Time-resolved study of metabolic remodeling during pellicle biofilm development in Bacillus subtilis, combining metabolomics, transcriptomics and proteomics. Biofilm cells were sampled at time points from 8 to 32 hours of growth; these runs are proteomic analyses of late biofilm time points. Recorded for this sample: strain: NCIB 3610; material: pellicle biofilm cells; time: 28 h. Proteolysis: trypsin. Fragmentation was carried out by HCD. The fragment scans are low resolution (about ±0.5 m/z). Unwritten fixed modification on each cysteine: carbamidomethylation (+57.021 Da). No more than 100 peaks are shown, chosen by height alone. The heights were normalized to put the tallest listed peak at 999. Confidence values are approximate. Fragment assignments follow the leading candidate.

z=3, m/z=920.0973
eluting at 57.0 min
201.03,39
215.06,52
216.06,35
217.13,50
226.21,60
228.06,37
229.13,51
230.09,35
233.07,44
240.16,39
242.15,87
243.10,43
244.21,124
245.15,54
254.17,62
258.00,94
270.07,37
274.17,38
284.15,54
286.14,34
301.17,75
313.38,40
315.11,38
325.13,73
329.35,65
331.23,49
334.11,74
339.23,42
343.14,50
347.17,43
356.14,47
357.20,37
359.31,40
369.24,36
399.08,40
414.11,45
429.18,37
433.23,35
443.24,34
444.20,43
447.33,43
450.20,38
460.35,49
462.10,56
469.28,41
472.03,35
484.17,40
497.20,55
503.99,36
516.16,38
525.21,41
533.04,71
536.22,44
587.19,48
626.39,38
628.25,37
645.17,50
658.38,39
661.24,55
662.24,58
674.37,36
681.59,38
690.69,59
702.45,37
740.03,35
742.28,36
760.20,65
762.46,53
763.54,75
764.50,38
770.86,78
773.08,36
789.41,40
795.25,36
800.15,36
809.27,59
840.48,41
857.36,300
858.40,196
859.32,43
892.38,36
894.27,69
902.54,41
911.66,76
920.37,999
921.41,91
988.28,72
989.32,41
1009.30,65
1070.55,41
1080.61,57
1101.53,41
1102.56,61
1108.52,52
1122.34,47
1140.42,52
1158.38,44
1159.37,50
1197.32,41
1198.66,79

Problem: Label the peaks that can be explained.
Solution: 857.36: y8; 858.40: y8+i; 244.21: b3; 988.28: y9; 533.04: y4; 894.27: b9; 1009.30: b10; 760.20: y7; 661.24: y6; 284.15: b6^2; 1122.34: b11; 1101.53: y10; 989.32: y9+i; 795.25: b8

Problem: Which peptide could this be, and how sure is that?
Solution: GGEHADNNVDIQEFMIMPVGAPNFR
Est. probability: 0.99

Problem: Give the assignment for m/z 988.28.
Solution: The signal at m/z 988.28 is annotated y9: the last 9 residues (MPVGAPNFR), charge 1+.

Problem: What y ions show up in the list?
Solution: y4, y6, y7, y8, y9 and y10.

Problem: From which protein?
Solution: Enolase (eno, P37869), residues 152 to 176.

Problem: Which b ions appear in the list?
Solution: b3, b6, b8, b9, b10 and b11.